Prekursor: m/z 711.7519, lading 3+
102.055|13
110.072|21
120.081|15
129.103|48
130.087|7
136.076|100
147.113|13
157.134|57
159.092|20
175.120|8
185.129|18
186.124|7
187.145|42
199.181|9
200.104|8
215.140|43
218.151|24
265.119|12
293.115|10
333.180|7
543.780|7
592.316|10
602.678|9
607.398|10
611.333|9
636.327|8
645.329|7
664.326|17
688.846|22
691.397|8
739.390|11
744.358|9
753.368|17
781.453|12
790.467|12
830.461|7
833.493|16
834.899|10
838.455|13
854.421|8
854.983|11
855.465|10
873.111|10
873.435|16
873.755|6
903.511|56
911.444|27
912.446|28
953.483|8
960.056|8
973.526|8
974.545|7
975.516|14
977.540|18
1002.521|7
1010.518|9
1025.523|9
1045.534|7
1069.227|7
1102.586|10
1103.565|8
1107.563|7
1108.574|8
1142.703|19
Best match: TIIPFGPQHPVLPEPLHLK [90%]
Calculated mass: 2132.2146 Da | Precursor mass error: +9.0 ppm | Backbone bonds with an ion: 8 of 18 | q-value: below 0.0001 | Source protein: Ech hydrogenase, subunit EchE, putative (DVU_0430, Q72EY8) | Protein positions: 4-22
Assigned peaks:
  147.113 y1
  607.398 y5
  833.493 y7
  1142.703 y10
  781.453 y14^2
  854.983 y15^2
  903.511 y16^2
  602.678 y16^3
  960.056 y17^2
  215.140 b2
  129.103 y1-H2O
  130.087 y1-NH3
  973.526 b9-H2O
  187.145 a2
  664.326 int(PFGPQH)
  102.055 immonium E
  110.072 immonium H
  120.081 immonium F
Probably co-isolated: AQTLMTHGAPVIGDGAAFFAR, 3+, precursor 711.03. Ions: y1 175.120, b2 200.104, y5 611.333, y7 739.390, y8 854.421, b9 911.444, b11 1107.563

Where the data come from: The study covers Nitratidesulfovibrio vulgaris str. Hildenborough and Methanococcus maripaludis S2. The peptides come from proteins digested with trypsin. The measurements used Orbitrap Exploris 480 as the mass spectrometer and HCD for fragmentation.